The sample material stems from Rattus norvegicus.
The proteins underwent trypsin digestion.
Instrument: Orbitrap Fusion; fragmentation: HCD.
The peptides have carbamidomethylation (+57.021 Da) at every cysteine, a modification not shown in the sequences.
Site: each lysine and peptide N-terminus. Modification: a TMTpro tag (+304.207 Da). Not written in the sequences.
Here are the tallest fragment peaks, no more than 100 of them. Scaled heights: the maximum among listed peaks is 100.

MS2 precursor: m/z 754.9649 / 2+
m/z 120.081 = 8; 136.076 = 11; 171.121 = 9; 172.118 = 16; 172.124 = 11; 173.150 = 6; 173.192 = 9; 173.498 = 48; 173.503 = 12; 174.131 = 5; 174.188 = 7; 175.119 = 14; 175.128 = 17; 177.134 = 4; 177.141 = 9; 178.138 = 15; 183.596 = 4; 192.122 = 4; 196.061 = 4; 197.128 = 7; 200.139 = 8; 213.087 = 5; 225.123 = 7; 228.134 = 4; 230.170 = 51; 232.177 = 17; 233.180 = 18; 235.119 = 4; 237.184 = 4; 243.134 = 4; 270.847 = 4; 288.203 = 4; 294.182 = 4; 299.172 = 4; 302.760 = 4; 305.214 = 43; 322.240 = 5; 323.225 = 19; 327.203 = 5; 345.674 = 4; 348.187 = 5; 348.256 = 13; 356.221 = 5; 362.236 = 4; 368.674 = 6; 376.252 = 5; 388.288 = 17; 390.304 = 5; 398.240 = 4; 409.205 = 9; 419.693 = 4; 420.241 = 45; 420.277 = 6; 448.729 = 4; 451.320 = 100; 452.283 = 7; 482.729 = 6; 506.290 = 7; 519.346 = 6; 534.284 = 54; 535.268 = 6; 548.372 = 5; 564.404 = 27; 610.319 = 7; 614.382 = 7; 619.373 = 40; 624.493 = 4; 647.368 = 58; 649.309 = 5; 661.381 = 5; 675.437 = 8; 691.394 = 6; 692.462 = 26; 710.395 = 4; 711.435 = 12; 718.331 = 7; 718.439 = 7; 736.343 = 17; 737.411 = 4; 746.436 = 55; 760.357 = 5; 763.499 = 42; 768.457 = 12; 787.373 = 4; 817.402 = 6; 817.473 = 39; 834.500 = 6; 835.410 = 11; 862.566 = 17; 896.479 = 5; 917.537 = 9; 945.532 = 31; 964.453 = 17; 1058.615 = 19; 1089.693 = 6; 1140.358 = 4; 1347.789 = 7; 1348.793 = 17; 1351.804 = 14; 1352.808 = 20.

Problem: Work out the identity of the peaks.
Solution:
- y1 +K, 451.320
- y2 +L, 564.404
- y3 +Q, 692.462
- y4 +A, 763.499
- y5 +V, 862.566
- y7 +NI, 1089.693
- b1 +D, 420.241
- b2 +N, 534.284
- b3 +I, 647.368
- b4 +V, 746.436
- b5 +A, 817.473
- b6 +Q, 945.532
- b7 +L, 1058.615
- y3-NH3, 675.437
- a2, 506.290
- a3, 619.373
- a4, 718.439
- a6, 917.537
- int. NI-CO, 200.139
- int. NI, 228.134
- int. VAQ, 299.172
- int. NIV, 327.203
- int. NIVA, 398.240
- cleaved tag, 305.214

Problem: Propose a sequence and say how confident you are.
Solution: DNIVAQLK
Confidence: very strong

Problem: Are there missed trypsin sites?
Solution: Zero.